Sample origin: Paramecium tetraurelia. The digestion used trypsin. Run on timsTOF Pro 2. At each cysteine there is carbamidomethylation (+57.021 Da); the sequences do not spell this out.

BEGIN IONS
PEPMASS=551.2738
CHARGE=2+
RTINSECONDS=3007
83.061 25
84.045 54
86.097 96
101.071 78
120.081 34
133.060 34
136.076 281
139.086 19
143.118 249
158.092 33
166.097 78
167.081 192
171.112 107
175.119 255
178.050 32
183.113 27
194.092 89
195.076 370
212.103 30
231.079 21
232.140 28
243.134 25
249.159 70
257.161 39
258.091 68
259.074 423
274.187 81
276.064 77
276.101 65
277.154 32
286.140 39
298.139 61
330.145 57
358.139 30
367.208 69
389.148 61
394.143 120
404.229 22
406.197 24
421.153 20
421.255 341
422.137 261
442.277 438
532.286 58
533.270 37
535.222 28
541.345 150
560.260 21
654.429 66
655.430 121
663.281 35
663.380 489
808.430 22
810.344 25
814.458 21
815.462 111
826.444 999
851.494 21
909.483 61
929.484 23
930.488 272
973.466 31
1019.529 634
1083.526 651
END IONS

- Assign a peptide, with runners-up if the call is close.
  QM(ox)YLEFVR
Confidence in the match: near certain

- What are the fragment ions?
  y1 (175.119), y2 (274.187), y3 (421.255), y5 (663.380), y6 (826.444), b2 (276.101), y1-NH3 (158.092), y2-NH3 (257.161), y3-NH3 (404.229), y4-H2O (532.286), y4-NH3 (533.270), y6-H2O (808.430), y7-CH4SO (909.483), b2-CH4SO (212.103), b2-H2O (258.091), b2-NH3 (259.074), b3-H2O (421.153), b3-NH3 (422.137), b4-NH3 (535.222), b5-H2O (663.281), b6-H2O (810.344), a1 (101.071), int(LE) (243.134), int(YL-CO) (249.159), int(YL) (277.154), int(YLE) (406.197), Imm-E-H2O (84.045), Imm-L/I (86.097), Imm-F (120.081), Imm-Y (136.076)
Probable co-eluting peptide: AVDCLVPIGR (2+, m/z 550.30): b2 (171.112), y2 (232.140), b3 (286.140), y4 (442.277), y5 (541.345), y6 (654.429), y7 (814.458), y8 (929.484)